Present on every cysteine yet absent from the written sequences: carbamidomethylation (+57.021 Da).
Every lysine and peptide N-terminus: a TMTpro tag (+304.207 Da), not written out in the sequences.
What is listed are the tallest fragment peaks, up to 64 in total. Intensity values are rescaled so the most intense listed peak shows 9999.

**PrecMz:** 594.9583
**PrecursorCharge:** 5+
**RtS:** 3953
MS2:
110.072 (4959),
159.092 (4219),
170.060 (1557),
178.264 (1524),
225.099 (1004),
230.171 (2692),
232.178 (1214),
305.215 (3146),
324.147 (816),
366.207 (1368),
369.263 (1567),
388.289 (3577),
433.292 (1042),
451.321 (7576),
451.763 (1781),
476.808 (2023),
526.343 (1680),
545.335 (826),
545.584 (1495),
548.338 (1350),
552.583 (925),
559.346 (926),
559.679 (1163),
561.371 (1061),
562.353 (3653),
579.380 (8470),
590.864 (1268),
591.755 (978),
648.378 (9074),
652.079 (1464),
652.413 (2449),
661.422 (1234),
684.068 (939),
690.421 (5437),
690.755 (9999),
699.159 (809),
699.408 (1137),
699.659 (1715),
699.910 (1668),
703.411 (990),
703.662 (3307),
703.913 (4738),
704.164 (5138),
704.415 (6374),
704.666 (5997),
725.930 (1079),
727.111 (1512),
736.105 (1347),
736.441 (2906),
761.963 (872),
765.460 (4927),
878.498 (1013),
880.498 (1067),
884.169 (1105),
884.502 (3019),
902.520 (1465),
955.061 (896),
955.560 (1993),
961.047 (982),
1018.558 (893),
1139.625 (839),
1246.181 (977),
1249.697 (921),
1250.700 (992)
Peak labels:
451.321	y1 +K
579.380	y2 +Q
765.460	y3 +W
902.520	y4 +H
451.763	y4^2
559.346	y8^3
369.263	b1^2 +K
433.292	b2^2 +Q
476.808	b3^2 +S
526.343	b4^2 +V
590.864	b5^2 +E
648.378	b6^2 +D
652.079	b9^3 +ILK
690.421	b10^3 +D
736.105	b11^3 +H
561.371	y2-H2O
562.353	y2-NH3
324.147	internal HW
548.338	internal KD
661.422	internal LKD
110.072	H immonium
159.092	W immonium
305.215	tag ion
559.679	y8^3 13C
652.413	b9^3 13C
690.755	b10^3 13C
736.441	b11^3 13C
Possible identities:
1. KQSVEDILKDHWQK, 99%
Elemental formula: C110[13C]28H224N26[15N]8O36
Error: +3.6 ppm
Share of listed intensity explained: 56%
Bond coverage: 11 of 13
Precursor neutral mass: 2969.755 Da
Stretches of unproven order: I7-K9

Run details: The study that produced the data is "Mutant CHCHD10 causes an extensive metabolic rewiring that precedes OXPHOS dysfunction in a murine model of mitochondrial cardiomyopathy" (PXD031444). Organism of origin: Mus musculus. Sample details: material: heart. For digestion, trypsin was used. Instrument used: Orbitrap Fusion Lumos. Fragmentation used: HCD.